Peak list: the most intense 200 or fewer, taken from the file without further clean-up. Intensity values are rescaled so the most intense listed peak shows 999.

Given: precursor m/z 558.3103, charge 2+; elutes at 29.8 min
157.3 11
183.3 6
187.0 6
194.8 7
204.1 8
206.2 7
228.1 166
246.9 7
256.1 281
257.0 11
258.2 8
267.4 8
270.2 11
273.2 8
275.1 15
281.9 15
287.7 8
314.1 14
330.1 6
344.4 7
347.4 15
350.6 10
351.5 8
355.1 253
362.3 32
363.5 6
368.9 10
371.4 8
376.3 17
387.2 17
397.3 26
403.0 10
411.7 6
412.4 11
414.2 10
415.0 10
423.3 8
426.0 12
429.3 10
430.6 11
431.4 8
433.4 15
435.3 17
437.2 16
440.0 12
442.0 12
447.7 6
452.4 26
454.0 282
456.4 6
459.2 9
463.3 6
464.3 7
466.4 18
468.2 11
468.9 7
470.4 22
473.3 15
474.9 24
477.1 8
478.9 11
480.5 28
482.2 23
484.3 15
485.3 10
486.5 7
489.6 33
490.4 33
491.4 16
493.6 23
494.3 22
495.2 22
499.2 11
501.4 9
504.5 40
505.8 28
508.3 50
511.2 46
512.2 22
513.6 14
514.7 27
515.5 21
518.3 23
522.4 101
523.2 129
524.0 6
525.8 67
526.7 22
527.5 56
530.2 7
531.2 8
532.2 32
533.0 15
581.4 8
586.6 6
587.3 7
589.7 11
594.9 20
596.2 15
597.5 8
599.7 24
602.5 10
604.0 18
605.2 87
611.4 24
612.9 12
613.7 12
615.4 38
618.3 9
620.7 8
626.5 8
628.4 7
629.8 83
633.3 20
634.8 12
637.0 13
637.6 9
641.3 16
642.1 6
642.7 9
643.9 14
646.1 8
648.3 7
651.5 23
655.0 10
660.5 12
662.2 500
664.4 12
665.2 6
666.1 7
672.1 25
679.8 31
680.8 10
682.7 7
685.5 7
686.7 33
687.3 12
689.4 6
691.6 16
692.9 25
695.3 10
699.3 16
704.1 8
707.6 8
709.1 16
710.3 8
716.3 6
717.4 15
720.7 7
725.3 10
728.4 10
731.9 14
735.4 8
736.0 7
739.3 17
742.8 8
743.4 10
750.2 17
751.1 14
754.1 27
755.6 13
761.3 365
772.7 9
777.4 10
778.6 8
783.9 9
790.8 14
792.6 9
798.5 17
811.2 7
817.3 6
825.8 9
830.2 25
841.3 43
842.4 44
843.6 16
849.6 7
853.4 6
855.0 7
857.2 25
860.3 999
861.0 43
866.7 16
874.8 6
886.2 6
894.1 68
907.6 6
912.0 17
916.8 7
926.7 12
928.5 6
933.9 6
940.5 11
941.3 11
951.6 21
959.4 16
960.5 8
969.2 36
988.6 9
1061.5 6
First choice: [Carbamidomethyl]-VVVVGDQSAGK
Confidence: medium
Peaks accounted for:
228.1 a2
256.1 b2
355.1 b3
454.0 b4
511.2 b5
605.2 y6
662.2 y7
761.3 y8
841.3 b8
842.4 y9-H2O
843.6 y9-H2O 13C
860.3 y9

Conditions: Material from Mus musculus was analysed. Experimental condition: material: heart ventricle lysate. The proteins were cleaved with trypsin. Spectra were acquired by CID fragmentation; the instrument was LTQ Orbitrap Discovery. Expect fragment mass errors of up to 0.5 m/z.